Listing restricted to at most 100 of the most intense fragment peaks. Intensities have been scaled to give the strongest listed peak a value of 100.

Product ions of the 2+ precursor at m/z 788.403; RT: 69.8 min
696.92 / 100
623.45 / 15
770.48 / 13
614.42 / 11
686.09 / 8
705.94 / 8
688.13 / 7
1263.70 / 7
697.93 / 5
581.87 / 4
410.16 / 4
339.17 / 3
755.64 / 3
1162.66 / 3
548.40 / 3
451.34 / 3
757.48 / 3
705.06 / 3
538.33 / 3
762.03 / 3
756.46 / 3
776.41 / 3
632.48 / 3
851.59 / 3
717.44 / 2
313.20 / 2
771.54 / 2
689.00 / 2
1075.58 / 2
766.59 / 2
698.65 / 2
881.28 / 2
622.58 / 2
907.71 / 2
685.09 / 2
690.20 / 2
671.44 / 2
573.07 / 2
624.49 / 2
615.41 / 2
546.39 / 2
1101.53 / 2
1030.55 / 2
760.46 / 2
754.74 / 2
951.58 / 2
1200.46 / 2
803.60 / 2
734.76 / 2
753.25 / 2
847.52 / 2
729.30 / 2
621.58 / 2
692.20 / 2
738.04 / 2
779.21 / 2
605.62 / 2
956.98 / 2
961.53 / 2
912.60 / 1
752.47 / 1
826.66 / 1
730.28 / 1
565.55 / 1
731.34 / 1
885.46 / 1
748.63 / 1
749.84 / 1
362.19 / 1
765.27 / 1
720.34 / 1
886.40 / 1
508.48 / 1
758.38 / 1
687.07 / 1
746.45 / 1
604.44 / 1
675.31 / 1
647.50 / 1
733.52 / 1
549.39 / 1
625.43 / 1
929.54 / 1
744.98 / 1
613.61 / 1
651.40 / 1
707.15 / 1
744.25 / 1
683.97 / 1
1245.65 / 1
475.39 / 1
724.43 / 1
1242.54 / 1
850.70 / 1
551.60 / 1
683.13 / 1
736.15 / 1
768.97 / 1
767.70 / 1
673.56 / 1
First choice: [+304.2071]-AVATEANNSTFF
Probability: 90%
Modified residues: a TMTpro tag on the N-terminus
Share of listed intensity explained: 5%
Bonds covered: 4 of 11
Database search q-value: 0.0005
Measured neutral mass: 1574.791 Da
Specificity: one end was not made by the enzyme
Residues whose order the peaks leave open: A1-E5, A6-N8
Fragment ions: y2+ = 313.20 | b5+ = 776.41 | b8+ = 1075.58 | b9+ = 1162.66 | b10+ = 1263.70

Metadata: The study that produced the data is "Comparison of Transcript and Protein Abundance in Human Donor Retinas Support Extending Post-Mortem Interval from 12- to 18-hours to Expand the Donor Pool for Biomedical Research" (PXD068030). This one is from Homo sapiens. Recorded for this sample: material: retina (macular punch inferior to fovea); mixed in multiplex: post-mortem interval 12 h and 18 h, 7 donors; fraction: high pH fraction 21% acetonitrile. Digest: trypsin. Precursors were fragmented using CID; instrument: Orbitrap Eclipse. MS2 resolution: low (0.5 m/z tolerance).